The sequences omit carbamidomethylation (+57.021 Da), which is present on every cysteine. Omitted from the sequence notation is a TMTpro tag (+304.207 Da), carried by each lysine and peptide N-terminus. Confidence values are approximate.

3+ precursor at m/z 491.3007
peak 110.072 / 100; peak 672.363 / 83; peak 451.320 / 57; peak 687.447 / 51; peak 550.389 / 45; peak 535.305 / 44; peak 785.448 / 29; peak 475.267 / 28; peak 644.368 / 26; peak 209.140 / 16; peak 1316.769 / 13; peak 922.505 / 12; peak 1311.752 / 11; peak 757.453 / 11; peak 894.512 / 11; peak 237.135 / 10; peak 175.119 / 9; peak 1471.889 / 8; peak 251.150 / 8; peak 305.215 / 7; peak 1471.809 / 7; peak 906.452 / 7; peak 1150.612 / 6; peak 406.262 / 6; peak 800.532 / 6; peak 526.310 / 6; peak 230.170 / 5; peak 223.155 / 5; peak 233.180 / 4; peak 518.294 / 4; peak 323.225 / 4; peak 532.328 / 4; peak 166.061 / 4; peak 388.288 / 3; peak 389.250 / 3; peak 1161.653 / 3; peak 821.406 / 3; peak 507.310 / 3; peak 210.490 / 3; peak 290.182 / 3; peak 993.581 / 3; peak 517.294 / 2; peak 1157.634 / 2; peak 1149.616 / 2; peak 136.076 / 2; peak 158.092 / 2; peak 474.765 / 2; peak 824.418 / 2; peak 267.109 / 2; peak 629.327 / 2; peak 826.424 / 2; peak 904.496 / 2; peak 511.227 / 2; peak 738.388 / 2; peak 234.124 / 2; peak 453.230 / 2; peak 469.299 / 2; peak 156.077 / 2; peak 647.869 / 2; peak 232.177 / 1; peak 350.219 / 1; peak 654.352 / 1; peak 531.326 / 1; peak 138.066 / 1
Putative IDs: {"TEHIHVK": "99%"}
PTMs: only the fixed ones | Formula: C54[13C]14H112N14[15N]4O17 | Precursor mass error: -0.1 ppm | Share of listed intensity explained: 77% | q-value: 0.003 | Precursor neutral mass: 1470.880 Da | Order taken from the database: none
Explained peaks: y1 451.320, y2 550.389, y3 687.447, y4 800.532, y5(2+) 469.299, b1 406.262, b2 535.305, b3 672.363, b4 785.448, b5 922.505, b2-H2O 517.294, b3-H2O 654.352, b5-H2O 904.496, a2 507.310, a3 644.368, a4 757.453, a5 894.512, prec 1471.889, int. HV-CO 209.140, int. HI-CO 223.155, int. HV 237.135, int. HI 251.150, int. EH 267.109, int. IHV 350.219, immonium H 110.072, intact tag 305.215

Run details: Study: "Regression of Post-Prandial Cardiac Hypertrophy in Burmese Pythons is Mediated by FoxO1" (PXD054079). Sampled organism(s): Python bivittatus. Recorded for this sample: material: heart ventricle tissue; mixed: pooled feeding timepoints (TMT multiplex). Proteolysis was carried out with trypsin. Spectra from Q Exactive HF-X. Fragments with a clear isotope pattern were recalculated as singly charged ions.